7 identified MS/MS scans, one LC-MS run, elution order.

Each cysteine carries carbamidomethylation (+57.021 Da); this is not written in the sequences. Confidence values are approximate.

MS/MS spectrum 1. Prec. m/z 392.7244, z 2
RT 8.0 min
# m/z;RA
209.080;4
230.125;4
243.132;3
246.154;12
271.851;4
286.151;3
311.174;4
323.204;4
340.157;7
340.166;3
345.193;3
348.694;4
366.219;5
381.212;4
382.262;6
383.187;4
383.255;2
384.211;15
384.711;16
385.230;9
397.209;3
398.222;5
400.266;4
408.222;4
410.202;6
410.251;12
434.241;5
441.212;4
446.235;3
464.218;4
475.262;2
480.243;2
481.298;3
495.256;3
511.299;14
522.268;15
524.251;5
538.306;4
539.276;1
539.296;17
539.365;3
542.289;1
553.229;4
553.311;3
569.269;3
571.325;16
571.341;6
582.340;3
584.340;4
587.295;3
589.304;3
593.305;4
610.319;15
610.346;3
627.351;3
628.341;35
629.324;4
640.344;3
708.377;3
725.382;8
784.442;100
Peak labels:
ion	m/z
y2+	246.15
y5+	571.33
y6+	628.34
b4+	410.25
b5+	539.30
b6+	610.32
y5-H2O+	553.31
b5-NH3+	522.27
b6-NH3+	593.31
a5+	511.30
a6+	582.34
p-NH3++	384.21
p+	784.44
PVEA internal	397.21
Match: RGPVEAR (probable)
Intensity explained: 58%
Cleavages seen: 5 of 6
Protein match: Cyclic-di-GMP phosphodiesterase, flagellum assembly factor TipF (tipF, A0A0H3C7P6)
Species: Caulobacter vibrioides

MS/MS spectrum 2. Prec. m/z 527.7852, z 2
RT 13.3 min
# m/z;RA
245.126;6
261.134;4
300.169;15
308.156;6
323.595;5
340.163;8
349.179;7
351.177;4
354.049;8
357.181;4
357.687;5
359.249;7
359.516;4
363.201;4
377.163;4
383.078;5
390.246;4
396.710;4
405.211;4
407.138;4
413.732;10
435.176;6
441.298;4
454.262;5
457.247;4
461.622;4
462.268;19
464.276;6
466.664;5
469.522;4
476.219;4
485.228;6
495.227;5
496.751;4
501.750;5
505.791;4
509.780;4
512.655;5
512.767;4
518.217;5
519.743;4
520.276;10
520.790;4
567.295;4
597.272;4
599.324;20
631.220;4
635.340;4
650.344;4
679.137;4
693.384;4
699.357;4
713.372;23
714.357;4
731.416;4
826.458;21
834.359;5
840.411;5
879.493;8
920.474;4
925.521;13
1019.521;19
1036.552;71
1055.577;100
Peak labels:
ion	m/z
y3+	363.20
y4+	462.27
y5+	599.32
y5++	300.17
y6+	713.37
y7+	826.46
y7++	413.73
y8+	925.52
y2-NH3+	245.13
y8-H2O++	454.26
NHV internal	351.18
Match: EVLNHVTSR (secure)
Intensity explained: 24%
Cleavages seen: 6 of 8
Protein match: MarR-family transcriptional regulator (CCNA_03479, A0A0H3CD65)
Species: Caulobacter vibrioides

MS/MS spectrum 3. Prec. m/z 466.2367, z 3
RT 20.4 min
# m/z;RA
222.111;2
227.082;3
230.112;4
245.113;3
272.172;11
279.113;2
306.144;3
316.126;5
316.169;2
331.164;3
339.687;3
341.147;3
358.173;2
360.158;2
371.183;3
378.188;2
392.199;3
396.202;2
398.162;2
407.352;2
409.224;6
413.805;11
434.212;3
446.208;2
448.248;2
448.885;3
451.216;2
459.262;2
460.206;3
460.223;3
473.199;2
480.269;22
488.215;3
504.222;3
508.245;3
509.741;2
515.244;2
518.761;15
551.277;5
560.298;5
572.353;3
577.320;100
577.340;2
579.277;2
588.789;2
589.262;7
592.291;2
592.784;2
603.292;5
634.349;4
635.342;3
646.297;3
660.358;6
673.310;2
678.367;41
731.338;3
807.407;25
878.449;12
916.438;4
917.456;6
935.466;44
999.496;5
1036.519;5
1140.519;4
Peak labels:
ion	m/z
y2+	272.17
y3+	409.22
y4+	480.27
y5+	577.32
y6+	678.37
y6++	339.69
y7+	807.41
y8+	878.45
y9+	935.47
y10+	1036.52
y10++	518.76
y11++	592.29
y3-NH3+	392.20
y5-NH3+	560.30
y6-H2O+	660.36
y9-H2O+	917.46
b12-NH3++	603.29
TGA internal	230.11
FTG internal	306.14
Match: NVFTGAETPAHPR (secure)
Intensity explained: 70%
Cleavages seen: 10 of 12
Protein match: Alanine--tRNA ligase (alaS, Q9A5C1)
Species: Caulobacter vibrioides

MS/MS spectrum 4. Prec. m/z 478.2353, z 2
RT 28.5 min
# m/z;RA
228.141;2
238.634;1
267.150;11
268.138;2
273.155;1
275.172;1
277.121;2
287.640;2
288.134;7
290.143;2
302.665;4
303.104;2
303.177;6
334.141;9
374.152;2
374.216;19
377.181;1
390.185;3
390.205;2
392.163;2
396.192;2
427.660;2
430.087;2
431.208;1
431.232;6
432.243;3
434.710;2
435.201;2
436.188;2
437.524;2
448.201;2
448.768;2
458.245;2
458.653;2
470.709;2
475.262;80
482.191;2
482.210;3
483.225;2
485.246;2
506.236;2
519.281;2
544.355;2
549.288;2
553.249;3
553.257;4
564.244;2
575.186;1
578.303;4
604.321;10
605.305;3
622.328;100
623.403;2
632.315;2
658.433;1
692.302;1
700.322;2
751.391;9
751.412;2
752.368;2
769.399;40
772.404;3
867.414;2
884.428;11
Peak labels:
ion	m/z
y3+	303.18
y4+	374.22
y5+	475.26
y6+	622.33
y7+	769.40
y8+	884.43
b3+	334.14
y6-H2O+	604.32
y6-NH3+	605.31
y6-H2O++	302.67
y7-H2O+	751.39
y7-NH3+	752.37
y8-NH3+	867.41
b5-H2O+	564.24
b7-H2O+	692.30
FTAG internal	377.18
FFT internal	396.19
Match: ADFFTAGAR (secure)
Intensity explained: 73%
Cleavages seen: 6 of 8
Protein match: enoyl-CoA hydratase (CCNA_00006, A0A0H3C490)
Species: Caulobacter vibrioides

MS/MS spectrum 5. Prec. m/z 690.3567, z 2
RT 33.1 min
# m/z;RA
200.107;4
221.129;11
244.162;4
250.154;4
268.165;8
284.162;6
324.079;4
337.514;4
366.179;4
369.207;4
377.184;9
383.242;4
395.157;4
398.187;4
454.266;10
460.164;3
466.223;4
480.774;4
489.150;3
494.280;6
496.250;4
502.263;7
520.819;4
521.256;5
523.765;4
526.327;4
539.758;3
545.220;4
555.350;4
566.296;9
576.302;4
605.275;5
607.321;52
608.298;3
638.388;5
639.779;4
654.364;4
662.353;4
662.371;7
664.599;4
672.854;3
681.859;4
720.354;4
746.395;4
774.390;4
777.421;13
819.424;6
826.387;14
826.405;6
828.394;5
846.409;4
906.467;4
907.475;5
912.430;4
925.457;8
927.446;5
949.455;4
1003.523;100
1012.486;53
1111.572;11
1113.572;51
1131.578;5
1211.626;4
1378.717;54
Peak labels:
ion	m/z
y5+	607.32
y7+	777.42
y8+	906.47
y9+	1003.52
y9++	502.26
y10+	1131.58
y10++	566.30
b3+	377.18
y10-H2O+	1113.57
a2+	221.13
GLP internal	268.17
Match: TFQPEGLPAYTR (probable)
Intensity explained: 43%
Cleavages seen: 5 of 11
Protein match: DUF2491 domain-containing protein (CCNA_02449, A0A0H3C9T3)
Species: Caulobacter vibrioides

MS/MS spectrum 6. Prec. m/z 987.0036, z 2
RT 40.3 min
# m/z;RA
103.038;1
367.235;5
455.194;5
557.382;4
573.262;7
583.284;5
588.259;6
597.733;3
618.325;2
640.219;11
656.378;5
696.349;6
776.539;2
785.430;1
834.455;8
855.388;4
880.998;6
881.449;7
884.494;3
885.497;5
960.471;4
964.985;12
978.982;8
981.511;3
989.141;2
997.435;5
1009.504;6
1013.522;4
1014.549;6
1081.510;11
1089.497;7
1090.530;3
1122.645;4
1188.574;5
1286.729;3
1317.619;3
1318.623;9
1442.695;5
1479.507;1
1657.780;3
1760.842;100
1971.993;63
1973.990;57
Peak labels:
ion	m/z
y6+	618.33
y10+	960.47
y11+	1089.50
y12+	1188.57
y13+	1317.62
y18+	1760.84
b4+	367.24
b7+	656.38
b8+	785.43
b9+	884.49
b10+	1013.52
PGAFAE internal	573.26
Match: IVPGAFAEVEPTGSLADSGR (probable)
Intensity explained: 35%
Cleavages seen: 7 of 19
Protein match: Acyl-CoA thioesterase II (CCNA_01877, A0A0H3C8E4)
Species: Caulobacter vibrioides

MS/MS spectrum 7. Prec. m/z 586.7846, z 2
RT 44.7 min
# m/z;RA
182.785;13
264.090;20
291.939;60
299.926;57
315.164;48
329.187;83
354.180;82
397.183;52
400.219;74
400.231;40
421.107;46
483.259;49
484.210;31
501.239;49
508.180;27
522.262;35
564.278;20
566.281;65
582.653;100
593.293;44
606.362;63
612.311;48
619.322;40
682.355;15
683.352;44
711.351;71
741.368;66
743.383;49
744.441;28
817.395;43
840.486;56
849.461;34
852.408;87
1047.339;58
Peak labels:
ion	m/z
y9+	817.40
b5+	484.21
b7+	711.35
a7+	683.35
Match: (pyro)-QFPGAQVSAAVD (probable)
Intensity explained: 11%
Cleavages seen: 3 of 11
Protein match: GTPase HflX (hflX, A0A0H3C7H6)
Species: Caulobacter vibrioides

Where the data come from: The biological material was derived from Caulobacter vibrioides NA1000. Protease: trypsin. Instrument used: timsTOF Pro.